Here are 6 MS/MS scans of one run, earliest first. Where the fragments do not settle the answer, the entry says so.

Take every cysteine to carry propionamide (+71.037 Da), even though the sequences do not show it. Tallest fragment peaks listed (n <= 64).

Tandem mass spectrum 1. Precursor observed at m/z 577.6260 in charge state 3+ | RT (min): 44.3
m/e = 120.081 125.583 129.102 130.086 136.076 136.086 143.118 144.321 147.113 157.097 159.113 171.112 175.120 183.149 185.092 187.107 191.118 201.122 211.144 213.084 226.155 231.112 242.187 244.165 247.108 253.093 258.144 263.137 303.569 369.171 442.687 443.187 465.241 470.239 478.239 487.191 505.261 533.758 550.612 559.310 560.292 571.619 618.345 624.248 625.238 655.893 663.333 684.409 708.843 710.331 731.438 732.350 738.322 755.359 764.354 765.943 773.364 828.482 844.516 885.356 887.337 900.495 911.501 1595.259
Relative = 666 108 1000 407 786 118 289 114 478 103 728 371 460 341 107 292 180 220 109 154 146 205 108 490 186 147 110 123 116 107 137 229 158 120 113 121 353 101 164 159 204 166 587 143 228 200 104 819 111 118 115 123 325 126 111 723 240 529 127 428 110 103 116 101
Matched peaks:
- y1, 147.113
- y2, 244.165
- y5, 505.261
- y6, 618.345
- y8, 828.482
- y1-H2O, 129.102
- y1-NH3, 130.086
- y2-H2O, 226.155
- y3-H2O²⁺, 157.097
- b4-H2O, 487.191
- b5-H2O, 624.248
- b5-NH3, 625.238
- b6-NH3, 738.322
- b6-H2O²⁺, 369.171
- b7-NH3, 885.356
- b7-H2O²⁺, 442.687
- p-NH3³⁺, 571.619
- F immonium, 120.081
- b7-H2O²⁺ isotope, 443.187
Best match: QFNDHLM[Oxidation]PLISSSPK as its M+1 isotope - secure, 99%

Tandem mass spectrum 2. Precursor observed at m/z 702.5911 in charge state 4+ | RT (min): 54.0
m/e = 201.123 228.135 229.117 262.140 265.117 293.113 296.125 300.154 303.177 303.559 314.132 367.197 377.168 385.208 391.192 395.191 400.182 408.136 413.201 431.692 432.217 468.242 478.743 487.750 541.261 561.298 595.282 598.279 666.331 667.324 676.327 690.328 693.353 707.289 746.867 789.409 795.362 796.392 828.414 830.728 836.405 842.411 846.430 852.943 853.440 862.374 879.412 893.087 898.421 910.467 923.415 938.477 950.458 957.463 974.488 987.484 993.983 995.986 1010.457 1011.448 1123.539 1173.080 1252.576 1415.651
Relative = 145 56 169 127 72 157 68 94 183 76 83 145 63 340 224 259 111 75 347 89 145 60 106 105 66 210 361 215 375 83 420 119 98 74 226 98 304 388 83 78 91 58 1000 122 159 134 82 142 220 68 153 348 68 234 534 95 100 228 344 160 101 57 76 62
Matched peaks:
- y2, 303.177
- y3, 432.217
- y4, 595.282
- y5, 666.331
- y6, 795.362
- y7, 923.415
- y8, 1010.457
- y9, 1123.539
- y10, 1252.576
- y11, 1415.651
- y15²⁺, 950.458
- y16²⁺, 993.983
- y20³⁺, 836.405
- y21³⁺, 879.412
- y22³⁺, 898.421
- b3, 300.154
- b6, 707.289
- b14²⁺, 842.411
- int. YED, 408.136
Best match: LGEYEDISKVEKYEISQEAYEQR as its M+1 isotope - secure, 99%

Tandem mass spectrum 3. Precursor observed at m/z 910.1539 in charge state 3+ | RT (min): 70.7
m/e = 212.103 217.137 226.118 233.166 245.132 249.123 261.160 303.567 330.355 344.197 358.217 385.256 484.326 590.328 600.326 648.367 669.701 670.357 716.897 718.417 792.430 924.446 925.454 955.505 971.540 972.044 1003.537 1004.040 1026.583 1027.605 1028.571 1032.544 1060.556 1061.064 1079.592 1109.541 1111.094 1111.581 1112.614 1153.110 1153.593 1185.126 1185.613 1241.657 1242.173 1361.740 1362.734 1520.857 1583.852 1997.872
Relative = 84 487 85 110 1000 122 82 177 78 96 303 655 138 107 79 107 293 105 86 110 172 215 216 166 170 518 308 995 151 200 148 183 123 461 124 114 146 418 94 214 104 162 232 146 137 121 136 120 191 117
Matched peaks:
- y3, 385.256
- y4, 484.326
- y9, 1026.583
- y18²⁺, 955.505
- y19²⁺, 1004.040
- y20²⁺, 1032.544
- y21²⁺, 1061.064
- y22²⁺, 1111.581
- y23²⁺, 1185.126
- y24²⁺, 1241.657
- b2, 245.132
- b3, 358.217
- y23-CH4SO²⁺, 1153.110
- a2, 217.137
- int. GGP, 212.103
- int. LF-CO, 233.166
- int. FT, 249.123
- int. LF, 261.160
Best match: IMLFTGGPPTQ[Deamidated]GPGM[Oxidation]VVGDELKVPIR as its M+2 isotope - probable, 90%

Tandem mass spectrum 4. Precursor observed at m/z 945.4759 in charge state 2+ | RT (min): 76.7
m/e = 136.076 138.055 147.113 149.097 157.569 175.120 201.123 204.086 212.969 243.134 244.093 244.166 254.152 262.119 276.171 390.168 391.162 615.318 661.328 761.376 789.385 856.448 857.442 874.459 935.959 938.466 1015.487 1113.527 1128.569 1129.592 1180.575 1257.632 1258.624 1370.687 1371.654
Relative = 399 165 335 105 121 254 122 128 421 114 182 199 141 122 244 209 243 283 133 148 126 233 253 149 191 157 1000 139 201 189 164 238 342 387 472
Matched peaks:
- y1, 147.113
- y6, 789.385
- y8, 1015.487
- y9, 1128.569
- y10, 1257.632
- y11, 1370.687
- b2, 244.093
- b3, 391.162
- b6, 761.376
- b7, 874.459
- y2-NH3, 201.123
- b5-NH3, 615.318
- b7-H2O, 856.448
- b7-NH3, 857.442
- p-H2O²⁺, 935.959
- int. LE, 243.134
- int. FN, 262.119
- int. FK, 276.171
- int. PEY, 390.168
- Y immonium, 136.076
Best match: QDFKLEIPEYFNFAK as its M+1 isotope - secure, 99%

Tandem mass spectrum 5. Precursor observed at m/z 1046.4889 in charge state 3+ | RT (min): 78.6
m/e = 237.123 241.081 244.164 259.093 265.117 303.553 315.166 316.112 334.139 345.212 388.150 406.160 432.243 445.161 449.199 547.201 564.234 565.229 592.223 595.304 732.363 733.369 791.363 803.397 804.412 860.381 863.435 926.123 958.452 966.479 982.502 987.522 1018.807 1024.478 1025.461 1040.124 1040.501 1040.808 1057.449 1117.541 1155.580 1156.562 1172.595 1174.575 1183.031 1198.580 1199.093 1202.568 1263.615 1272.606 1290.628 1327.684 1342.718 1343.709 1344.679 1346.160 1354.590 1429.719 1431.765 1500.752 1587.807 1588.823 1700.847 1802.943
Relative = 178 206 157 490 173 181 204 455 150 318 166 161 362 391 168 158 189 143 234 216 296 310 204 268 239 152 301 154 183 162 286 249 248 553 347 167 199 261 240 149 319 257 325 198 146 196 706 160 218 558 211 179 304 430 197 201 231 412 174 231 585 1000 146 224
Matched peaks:
- y3, 345.212
- y4, 432.243
- y5, 595.304
- y6, 732.363
- y7, 803.397
- y9, 987.522
- y11, 1172.595
- y13, 1342.718
- y14, 1429.719
- y15, 1500.752
- y16, 1587.807
- y24²⁺, 1198.580
- b3, 316.112
- b4, 445.161
- b5, 592.223
- y11-NH3, 1155.580
- y22-H2O²⁺, 1117.541
- y25-NH3²⁺, 1263.615
- int. EEF-H2O, 388.150
- int. EEF, 406.160
- int. YSPT, 449.199
- y6 isotope, 733.369
- y16 isotope, 1588.823
Best match: GEEEFFSGSSFETISASGLNAALAHYSPTK as its M+3 isotope - secure, 99%

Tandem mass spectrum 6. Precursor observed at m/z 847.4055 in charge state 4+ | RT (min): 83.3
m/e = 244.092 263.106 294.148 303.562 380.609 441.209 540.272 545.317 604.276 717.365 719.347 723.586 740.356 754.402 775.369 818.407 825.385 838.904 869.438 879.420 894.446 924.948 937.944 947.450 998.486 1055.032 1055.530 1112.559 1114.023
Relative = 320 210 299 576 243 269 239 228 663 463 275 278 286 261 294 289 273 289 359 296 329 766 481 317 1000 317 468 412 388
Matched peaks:
- y2, 294.148
- y3, 441.209
- y4, 604.276
- y5, 717.365
- y6, 818.407
- y7, 947.450
- b16²⁺, 924.948
- b17²⁺, 998.486
- b18²⁺, 1055.032
- b19²⁺, 1112.559
- int. NE, 244.092
- b18²⁺ isotope, 1055.530
Best match: ATFEEASHQLINHIEQFLDTNETLYFM[Oxidation]K as its M+1 isotope - favoured, 80%; or ATFEEASHQLINHIEQFLDTN[Deamidated]ETLYFM[Oxidation]K - outside chance, 10%

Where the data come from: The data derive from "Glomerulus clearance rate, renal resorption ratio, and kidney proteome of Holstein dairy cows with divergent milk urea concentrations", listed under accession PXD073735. Species: Bos taurus. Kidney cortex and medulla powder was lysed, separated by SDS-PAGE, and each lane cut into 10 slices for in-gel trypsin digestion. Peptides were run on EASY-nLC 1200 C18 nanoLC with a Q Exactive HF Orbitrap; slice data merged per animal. The sample: strain: German Holstein; material: kidney cortex and medulla; medium: total mixed ration, 15% crude protein. Peptides were generated by digestion with trypsin. Instrument of acquisition: Q Exactive HF.